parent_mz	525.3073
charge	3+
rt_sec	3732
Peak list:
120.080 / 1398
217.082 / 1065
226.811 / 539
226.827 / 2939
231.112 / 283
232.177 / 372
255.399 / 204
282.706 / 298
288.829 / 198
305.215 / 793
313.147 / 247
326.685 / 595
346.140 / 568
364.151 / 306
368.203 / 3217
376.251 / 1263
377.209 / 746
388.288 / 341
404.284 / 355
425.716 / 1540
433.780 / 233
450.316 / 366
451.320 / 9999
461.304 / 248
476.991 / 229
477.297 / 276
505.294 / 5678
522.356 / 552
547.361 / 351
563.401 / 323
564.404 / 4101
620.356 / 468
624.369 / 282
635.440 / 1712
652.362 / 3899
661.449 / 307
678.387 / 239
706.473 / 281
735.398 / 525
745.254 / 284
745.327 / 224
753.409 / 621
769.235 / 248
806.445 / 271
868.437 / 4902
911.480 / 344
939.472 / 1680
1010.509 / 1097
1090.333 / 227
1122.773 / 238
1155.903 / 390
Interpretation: [TMTpro]-AQ[Deamidated]FTDAAIK[TMTpro]
Est. probability: 0.99
Elemental formula: C59[13C]14H118N12[15N]4O21 | Monoisotopic mass: 1572.9009 Da | Precursor error: -0.5 ppm | Share of listed intensity explained: 71% | Bonds covered: 8 of 8
Assigned peaks:
| m/z | ion |
|---|---|
| 120.08 | imm. F |
| 217.08 | int(TD) |
| 282.71 | y2++ |
| 305.22 | cleaved tag |
| 346.14 | int(FTD-H2O) |
| 364.15 | int(FTD) |
| 376.25 | b1 |
| 451.32 | y1 |
| 477.30 | a2 |
| 505.29 | b2 |
| 564.40 | y2 |
| 624.37 | a3 |
| 635.44 | y3 |
| 652.36 | b3 |
| 706.47 | y4 |
| 735.40 | b4-H2O |
| 753.41 | b4 |
| 868.44 | b5 |
| 911.48 | a6 |
| 939.47 | b6 |
| 1010.51 | b7 |

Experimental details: Proteins were subjected to digestion with trypsin. Instrument = Orbitrap Fusion Lumos.